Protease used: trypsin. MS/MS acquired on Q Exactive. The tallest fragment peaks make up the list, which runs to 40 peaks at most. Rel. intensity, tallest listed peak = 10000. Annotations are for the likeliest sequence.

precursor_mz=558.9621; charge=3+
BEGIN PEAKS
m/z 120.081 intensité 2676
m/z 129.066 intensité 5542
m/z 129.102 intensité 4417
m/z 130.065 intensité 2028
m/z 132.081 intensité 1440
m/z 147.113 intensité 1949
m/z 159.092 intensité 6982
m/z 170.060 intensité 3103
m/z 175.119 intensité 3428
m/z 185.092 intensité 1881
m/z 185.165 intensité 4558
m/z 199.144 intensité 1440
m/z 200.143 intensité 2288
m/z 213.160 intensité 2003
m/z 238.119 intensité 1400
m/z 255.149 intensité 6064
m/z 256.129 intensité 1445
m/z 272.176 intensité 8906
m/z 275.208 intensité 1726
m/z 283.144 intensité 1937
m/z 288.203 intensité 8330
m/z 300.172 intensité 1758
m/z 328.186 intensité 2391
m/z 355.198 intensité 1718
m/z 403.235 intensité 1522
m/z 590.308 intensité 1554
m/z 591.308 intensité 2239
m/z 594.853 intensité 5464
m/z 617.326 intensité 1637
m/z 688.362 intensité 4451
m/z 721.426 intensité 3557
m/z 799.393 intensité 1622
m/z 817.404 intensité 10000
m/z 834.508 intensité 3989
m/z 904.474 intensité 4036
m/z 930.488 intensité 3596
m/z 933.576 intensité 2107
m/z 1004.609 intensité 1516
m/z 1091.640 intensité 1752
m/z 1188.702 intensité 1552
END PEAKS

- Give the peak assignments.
  - 120.081: imm F
- 129.066: b2
- 129.102: y1-H2O
- 147.113: y1
- 238.119: internal PSA-H2O
- 256.129: internal PSA
- 275.208: y2
- 355.198: internal PSAV
- 594.853: y11 2+
- 721.426: y6
- 834.508: y7
- 933.576: y8
- 1004.609: y9
- 1091.640: y10
- 1188.702: y11

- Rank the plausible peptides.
  GAEGGDPSAVIFEAVKK (0.99)
Apparently also in the isolation window: WLEAVDDLR [z=2] - y1 175.119, y2 288.203, b2 300.172, y5 617.326, y6 688.362, y7 817.404, y8 930.488